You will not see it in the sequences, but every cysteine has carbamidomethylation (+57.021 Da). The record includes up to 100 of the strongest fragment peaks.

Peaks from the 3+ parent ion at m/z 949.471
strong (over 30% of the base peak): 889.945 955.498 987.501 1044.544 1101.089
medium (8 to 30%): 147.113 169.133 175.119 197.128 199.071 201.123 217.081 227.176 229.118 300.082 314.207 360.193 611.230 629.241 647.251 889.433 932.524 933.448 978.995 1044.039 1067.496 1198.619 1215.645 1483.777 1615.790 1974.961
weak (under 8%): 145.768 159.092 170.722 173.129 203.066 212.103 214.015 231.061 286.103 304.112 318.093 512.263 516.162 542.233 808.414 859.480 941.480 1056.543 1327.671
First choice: DDSESLLLPVYMGVEHNAASW[Dioxidation]LVLR, 35%
Annotated peaks:
* 159.092 = Imm-W
* 169.133 = int PV-CO
* 173.129 = int SL-CO
* 175.119 = y1
* 197.128 = int PV
* 199.071 = int SE-H2O
* 201.123 = int SL
* 203.066 = a2
* 217.081 = int SE
* 227.176 = int LL
* 229.118 = int VE
* 231.061 = b2
* 286.103 = int SES-H2O
* 300.082 = b3-H2O
* 304.112 = int SES
* 314.207 = int SLL
* 318.093 = b3
* 360.193 = int PVY
* 516.162 = b5-H2O
* 629.241 = b6-H2O
* 647.251 = b6
* 889.433 = y15++
* 978.995 = y17-NH3++
* 987.501 = y17++
* 1044.039 = y18++
* 1044.544 = y9-NH3
* 1198.619 = y10
* 1327.671 = y11
* 1483.777 = y13

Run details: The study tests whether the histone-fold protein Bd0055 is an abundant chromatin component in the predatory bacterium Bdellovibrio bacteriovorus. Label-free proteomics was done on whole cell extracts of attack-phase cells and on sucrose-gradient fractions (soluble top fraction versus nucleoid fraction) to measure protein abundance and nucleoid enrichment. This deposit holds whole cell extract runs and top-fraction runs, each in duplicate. Digestion of the proteins employed trypsin. Peptide fragmentation: HCD.